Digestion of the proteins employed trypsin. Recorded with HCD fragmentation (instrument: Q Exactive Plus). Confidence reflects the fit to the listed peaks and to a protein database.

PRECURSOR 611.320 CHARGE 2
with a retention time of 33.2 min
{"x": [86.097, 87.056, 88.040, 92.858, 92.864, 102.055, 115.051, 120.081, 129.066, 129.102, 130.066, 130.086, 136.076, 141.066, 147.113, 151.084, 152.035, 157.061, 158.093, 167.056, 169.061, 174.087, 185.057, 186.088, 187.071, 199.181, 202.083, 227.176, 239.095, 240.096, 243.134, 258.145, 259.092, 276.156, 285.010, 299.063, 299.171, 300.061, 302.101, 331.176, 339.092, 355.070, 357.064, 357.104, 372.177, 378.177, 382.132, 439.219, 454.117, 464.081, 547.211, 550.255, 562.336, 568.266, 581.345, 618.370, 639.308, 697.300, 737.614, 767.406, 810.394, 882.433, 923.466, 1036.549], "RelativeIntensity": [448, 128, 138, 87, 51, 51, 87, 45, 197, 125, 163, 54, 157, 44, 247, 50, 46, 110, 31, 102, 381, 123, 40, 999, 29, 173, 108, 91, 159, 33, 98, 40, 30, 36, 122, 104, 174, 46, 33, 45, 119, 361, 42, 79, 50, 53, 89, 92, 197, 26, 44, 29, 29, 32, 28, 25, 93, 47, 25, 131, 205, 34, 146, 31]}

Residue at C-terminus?
Lysine, symbol K.

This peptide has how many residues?
It has 10 residues.

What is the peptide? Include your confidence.
#1 GQLILEEYEK: very high

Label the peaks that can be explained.
- 186.09: b2
- 86.10: immonium L/I
- 169.06: b2-NH3
- 147.11: y1
- 810.39: y6
- 299.17: b3
- 199.18: int(LI-CO)
- 136.08: immonium Y
- 923.47: y7
- 129.10: y1-H2O
- 243.13: int(LE)
- 439.22: y3
- 227.18: int(LI)
- 130.09: y1-NH3
- 102.06: immonium E
- 372.18: int(LEE)
- 697.30: y5
- 258.15: y2-H2O
- 276.16: y2
- 568.27: y4
- 158.09: a2
- 1036.55: y8
- 259.09: int(EE)
- 550.26: y4-H2O

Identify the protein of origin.
Cysteine desulfurase (LMG27198_24450, A0A9W6GV16, Methylocystis echinoides), residues 496 to 505.

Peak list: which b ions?
b2 and b3.